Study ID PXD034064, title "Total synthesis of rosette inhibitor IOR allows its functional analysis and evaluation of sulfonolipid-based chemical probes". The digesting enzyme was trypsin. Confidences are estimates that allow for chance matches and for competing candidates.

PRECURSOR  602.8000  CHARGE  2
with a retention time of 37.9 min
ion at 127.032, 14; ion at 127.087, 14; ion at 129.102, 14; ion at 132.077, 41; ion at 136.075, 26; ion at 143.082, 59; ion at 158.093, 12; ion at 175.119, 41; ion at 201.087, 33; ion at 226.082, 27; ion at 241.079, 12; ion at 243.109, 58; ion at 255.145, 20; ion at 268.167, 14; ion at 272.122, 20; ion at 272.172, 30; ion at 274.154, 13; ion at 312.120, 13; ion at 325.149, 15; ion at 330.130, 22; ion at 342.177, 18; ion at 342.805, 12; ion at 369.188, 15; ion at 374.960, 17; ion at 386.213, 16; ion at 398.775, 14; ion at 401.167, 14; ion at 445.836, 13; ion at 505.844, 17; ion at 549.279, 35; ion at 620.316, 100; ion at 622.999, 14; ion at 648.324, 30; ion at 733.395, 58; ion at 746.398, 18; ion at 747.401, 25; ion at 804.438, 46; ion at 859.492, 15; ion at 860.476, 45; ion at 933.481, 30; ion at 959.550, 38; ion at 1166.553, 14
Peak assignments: {"Imm-Y": 136.075, "b2": 143.082, "y1-17": 158.093, "y1": 175.119, "internal AE": 201.087, "y2-17": 255.145, "b3": 272.122, "y2": 272.172, "internal AEE-18": 312.120, "internal AEE": 330.130, "y3-17": 369.188, "y3": 386.213, "b4": 401.167, "y4": 549.279, "y5": 620.316, "y6": 733.395, "y7": 804.438, "y8": 933.481}
Proposed sequence: AAEEAIAYNPR
Conf.: confident
Calculated monoisotopic mass: 1203.5884 Da; Precursor mass error: -2.5 ppm; Explained intensity: 53%; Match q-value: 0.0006; Protein: Uncharacterized protein (PTSG_04319, F2U875); Residues: 515-525; Species: Salpingoeca rosetta; Neutral mass: 1203.585 Da; Order not shown by the fragments: none